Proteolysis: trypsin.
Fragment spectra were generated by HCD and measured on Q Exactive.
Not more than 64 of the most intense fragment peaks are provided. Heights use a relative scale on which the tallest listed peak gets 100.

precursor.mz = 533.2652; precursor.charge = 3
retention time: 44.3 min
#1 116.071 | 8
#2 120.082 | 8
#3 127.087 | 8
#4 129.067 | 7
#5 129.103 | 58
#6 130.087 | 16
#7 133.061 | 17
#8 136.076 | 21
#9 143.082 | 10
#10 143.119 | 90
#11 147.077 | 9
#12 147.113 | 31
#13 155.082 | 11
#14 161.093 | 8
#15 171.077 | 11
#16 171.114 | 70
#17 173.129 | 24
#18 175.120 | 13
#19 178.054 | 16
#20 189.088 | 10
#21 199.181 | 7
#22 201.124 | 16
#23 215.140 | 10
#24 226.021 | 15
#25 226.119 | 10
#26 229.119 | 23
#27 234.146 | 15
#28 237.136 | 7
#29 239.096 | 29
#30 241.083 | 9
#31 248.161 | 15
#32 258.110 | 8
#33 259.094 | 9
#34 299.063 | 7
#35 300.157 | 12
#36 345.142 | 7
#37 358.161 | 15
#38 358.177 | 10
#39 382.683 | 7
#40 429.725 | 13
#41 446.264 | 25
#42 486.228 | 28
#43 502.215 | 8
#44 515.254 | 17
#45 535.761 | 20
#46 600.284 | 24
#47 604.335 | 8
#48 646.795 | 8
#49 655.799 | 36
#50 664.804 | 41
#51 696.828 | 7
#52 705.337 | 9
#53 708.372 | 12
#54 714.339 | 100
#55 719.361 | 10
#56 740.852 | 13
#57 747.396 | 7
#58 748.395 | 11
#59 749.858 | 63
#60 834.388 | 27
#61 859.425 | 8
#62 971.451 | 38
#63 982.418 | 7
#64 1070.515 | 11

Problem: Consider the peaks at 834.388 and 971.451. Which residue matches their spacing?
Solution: The gap comes to 137.063. The residue that fits is histidine (H), residue mass 137.059.

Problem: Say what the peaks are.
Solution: 147.113 -> y1 | 248.161 -> y2 | 446.264 -> y4 | 604.335 -> y6 | 719.361 -> y7 | 834.388 -> y8 | 971.451 -> y9 | 486.228 -> y9 2+ | 1070.515 -> y10 | 535.761 -> y10 2+ | 600.284 -> y11 2+ | 664.804 -> y12 2+ | 714.339 -> y13 2+ | 749.858 -> y14 2+ | 171.114 -> b2 | 129.103 -> y1-H2O | 130.087 -> y1-NH3 | 116.071 -> y2-NH3 2+ | 655.799 -> y12-H2O 2+ | 705.337 -> y13-H2O 2+ | 740.852 -> y14-H2O 2+ | 143.119 -> a2 | 201.124 -> internal-VE-CO | 229.119 -> internal-VE | 237.136 -> internal-VH | 241.083 -> internal-EE-H2O | 259.094 -> internal-EE | 300.157 -> internal-AVE | 358.161 -> internal-VEE

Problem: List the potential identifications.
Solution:
1. VAVEEVHDDGTPTTK	high, 99%